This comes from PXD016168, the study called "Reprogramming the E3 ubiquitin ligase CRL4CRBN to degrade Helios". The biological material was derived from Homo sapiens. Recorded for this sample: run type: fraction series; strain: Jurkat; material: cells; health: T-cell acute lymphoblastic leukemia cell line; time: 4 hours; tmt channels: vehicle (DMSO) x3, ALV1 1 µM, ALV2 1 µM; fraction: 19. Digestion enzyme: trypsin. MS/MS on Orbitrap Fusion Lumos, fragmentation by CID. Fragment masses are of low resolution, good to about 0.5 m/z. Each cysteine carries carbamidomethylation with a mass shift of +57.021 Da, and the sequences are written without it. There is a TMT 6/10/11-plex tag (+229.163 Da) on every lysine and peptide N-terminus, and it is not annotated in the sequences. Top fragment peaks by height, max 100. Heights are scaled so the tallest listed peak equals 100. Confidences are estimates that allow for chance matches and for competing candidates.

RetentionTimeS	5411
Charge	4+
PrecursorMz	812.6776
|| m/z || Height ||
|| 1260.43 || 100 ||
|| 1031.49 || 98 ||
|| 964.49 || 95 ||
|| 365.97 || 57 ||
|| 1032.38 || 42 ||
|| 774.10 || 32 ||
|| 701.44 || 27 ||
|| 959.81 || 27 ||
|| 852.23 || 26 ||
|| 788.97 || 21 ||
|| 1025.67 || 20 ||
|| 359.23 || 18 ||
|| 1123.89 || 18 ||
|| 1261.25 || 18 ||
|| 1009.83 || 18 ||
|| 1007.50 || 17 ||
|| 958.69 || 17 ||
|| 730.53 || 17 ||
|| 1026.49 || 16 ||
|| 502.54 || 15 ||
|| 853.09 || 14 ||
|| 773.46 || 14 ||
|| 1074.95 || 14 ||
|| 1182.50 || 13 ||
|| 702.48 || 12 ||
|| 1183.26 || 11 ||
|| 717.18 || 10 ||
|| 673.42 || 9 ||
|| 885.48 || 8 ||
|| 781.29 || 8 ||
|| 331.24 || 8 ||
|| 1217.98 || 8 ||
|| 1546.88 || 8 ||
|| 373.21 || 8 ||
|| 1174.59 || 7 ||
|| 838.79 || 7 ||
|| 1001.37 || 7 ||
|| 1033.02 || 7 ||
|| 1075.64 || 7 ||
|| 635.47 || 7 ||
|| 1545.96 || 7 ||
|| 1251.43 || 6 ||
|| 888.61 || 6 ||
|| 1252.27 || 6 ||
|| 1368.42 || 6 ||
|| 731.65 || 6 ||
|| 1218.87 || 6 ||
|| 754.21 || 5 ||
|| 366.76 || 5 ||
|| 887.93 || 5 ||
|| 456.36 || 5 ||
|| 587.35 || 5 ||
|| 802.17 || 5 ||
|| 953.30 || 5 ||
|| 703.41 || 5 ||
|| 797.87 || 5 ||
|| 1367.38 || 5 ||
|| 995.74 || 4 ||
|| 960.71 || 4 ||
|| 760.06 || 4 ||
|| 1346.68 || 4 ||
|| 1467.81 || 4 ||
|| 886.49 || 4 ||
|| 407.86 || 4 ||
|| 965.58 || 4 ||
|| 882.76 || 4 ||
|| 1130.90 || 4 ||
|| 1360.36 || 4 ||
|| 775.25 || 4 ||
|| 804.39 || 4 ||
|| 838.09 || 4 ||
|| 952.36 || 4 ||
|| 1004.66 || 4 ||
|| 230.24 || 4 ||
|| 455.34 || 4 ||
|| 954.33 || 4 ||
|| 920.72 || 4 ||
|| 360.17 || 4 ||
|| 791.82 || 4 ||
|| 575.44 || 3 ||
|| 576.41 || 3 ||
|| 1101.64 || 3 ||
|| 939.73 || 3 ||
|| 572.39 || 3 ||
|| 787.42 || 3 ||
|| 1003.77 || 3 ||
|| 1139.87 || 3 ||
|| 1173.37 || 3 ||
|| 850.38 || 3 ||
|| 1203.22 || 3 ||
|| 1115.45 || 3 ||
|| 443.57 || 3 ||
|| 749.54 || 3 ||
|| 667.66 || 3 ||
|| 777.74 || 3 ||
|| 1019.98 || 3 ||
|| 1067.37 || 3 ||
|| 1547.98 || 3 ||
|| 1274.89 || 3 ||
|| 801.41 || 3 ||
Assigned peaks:
373.21  y3
730.53  y4
365.97  y4^2+
1003.77  y7
502.54  y7^2+
1545.96  y12
773.46  y12^2+
1074.95  y15^2+
1182.50  y17^2+
359.23  b1
456.36  b2
587.35  b3
701.44  b4
885.48  b6
852.23  b11^2+
1025.67  b22^3+
331.24  a1
360.17  b1 isotope
702.48  b4 isotope
731.65  y4 isotope
886.49  b6 isotope
1546.88  y12 isotope
Sequence: EPMNLASQMNKPGMQESADKPTR
Assignment confidence: confident
Precursor mass error: +1.4 ppm
Explained intensity: 26%
Bond coverage: 11 of 22
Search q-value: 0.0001
Protein match: Protein SCAI (SCAI, Q8N9R8)
Protein positions: 307-329
Taxon: Homo sapiens
Observed mass: 3246.681 Da